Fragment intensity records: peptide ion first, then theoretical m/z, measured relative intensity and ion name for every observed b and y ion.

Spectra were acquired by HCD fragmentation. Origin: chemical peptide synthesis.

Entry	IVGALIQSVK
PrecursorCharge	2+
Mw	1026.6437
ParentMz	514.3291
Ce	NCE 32
Mass	Height	ion
147.1128	125	y1+
213.1598	236	b2+
246.1812	19	y2+
270.1812	80	b3+
333.2133	50	y3+
341.2183	36	b4+
454.3024	14	b5+
461.2718	82	y4+
574.3559	132	y5+
687.4399	124	y6+
758.4771	48	y7+
815.4985	1000	y8+
914.5670	170	y9+
//

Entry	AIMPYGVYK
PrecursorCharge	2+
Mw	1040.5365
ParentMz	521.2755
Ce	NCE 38
Mass	Height	ion
147.1128	591	y1+
185.1284	1000	b2+
310.1761	717	y2+
363.6947	340	y6++
409.2445	125	y3+
466.2660	437	y4+
629.3293	388	y5+
726.3821	676	y6+
857.4226	220	y7+
//

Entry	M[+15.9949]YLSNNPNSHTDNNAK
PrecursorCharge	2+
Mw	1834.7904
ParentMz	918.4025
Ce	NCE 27
Mass	Height	ion
311.1060	253	b2+
424.1901	432	b3+
446.2358	197	y4+
561.2627	109	y5+
625.2650	109	b5+
662.3104	127	y6+
706.8111	147	y13++
739.3079	134	b6+
763.3531	125	y14++
886.4013	1000	y8+
1097.4971	512	y10+
1211.5399	180	y11+
1390.5692	80	b12+
1412.6149	228	y13+
//

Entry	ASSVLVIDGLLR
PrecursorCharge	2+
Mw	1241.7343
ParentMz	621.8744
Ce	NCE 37
Mass	Height	ion
159.0764	98	b2+
175.1190	240	y1+
246.1084	71	b3+
288.2030	56	y2+
345.1768	121	b4+
401.2871	20	y3+
458.3085	978	y4+
557.3293	16	b6+
573.3355	338	y5+
686.4196	864	y6+
785.4880	1000	y7+
898.5720	911	y8+
997.6404	94	y9+
1084.6725	88	y10+
1171.7045	9	y11+
//

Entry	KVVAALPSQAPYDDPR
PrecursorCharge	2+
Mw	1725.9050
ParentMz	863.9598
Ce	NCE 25
Mass	Height	ion
175.1190	7	y1+
228.1707	10	b2+
272.1717	1000	y2+
327.2391	52	b3+
387.1987	44	y3+
398.2762	50	b4+
469.3133	97	b5+
573.2647	9	y10++
582.3973	636	b6+
679.4501	21	b7+
750.3781	31	y14++
762.3417	77	y6+
766.4822	6	b8+
833.3788	48	y7+
894.5407	40	b9+
965.5778	71	b10+
1048.4694	24	y9+
1145.5222	754	y10+
1258.6062	103	y11+
1329.6433	51	y12+
1340.7208	44	b13+
1400.6804	42	y13+
1455.7478	353	b14+
1499.7489	17	y14+
//